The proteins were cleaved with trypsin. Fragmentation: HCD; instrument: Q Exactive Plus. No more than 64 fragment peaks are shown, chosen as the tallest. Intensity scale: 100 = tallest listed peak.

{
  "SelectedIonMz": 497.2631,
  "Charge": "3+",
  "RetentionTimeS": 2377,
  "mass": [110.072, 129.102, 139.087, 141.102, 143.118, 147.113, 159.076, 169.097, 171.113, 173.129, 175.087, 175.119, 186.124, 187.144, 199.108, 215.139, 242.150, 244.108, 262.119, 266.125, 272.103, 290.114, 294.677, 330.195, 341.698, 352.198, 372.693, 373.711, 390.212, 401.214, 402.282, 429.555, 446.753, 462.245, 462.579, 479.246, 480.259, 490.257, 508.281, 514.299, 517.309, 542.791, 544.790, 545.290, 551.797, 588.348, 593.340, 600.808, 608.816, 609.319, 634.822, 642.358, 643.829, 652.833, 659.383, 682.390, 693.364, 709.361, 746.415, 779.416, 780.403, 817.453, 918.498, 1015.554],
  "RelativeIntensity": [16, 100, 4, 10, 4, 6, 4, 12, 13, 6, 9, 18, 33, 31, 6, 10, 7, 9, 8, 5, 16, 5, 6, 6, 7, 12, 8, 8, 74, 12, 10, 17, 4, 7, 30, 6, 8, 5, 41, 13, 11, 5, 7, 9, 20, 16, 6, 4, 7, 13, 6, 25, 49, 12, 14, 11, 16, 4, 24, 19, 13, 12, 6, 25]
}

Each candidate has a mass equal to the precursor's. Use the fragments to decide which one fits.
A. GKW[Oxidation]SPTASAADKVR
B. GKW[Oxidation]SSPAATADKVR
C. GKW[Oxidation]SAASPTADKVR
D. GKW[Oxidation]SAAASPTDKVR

Candidate A: GKW[Oxidation]SPTASAADKVR.

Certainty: 0.90
Explained peaks: 169.097 b2-17, 175.119 y1, 186.124 b2, 294.677 y5^2, 330.195 y6^2, 373.711 y7^2, 402.282 y3, 508.281 y10^2, 517.309 y4, 542.791 y11-18^2, 551.797 y11^2, 588.348 y5, 642.358 y6-17, 643.829 y12-18^2, 652.833 y12^2, 659.383 y6, 746.415 y7, 817.453 y8, 918.498 y9, 1015.554 y10